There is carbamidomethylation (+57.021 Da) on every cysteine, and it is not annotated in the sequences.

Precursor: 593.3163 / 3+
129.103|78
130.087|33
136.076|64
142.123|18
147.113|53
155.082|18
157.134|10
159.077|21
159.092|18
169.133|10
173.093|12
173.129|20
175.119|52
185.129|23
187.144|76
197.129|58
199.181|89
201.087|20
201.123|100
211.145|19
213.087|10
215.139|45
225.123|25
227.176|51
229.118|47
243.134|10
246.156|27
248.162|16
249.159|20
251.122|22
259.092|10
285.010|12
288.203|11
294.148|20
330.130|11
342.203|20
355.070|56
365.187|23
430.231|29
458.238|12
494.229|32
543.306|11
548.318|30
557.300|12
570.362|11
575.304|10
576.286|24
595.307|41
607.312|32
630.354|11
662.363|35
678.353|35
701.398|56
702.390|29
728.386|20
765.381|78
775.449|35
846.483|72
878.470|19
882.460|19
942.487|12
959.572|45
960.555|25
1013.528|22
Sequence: LLAEETAATISAIEAM(ox)K (prob. 99%)
Mods: oxidation on M16; Elemental formula: C76H132N18O28S; Calculated monoisotopic mass: 1776.9179 Da; Error: +5.1 ppm; Matched intensity: 31%; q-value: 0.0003
Peak assignments: a(2) at 199.18, y(7) at 765.38, y(1)-H2O at 129.10, y(1) at 147.11, b(2) at 227.18, y(6) at 678.35, y(1)-NH3 at 130.09, y(4) at 494.23, y(5) at 607.31, y(4)-CH4SO at 430.23, y(3) at 365.19, y(2) at 294.15, b(7) at 728.39, b(9)-H2O at 882.46, y(8) at 878.47, internal AEE at 330.13

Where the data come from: Organisms in this study: Homo sapiens and Mus musculus. Recorded for this sample: strain: hiPSC-derived induced neurons; material: induced neurons; time: 3 weeks; extract: postsynaptic density fraction. Digestion: trypsin. Setup: Q Exactive, HCD.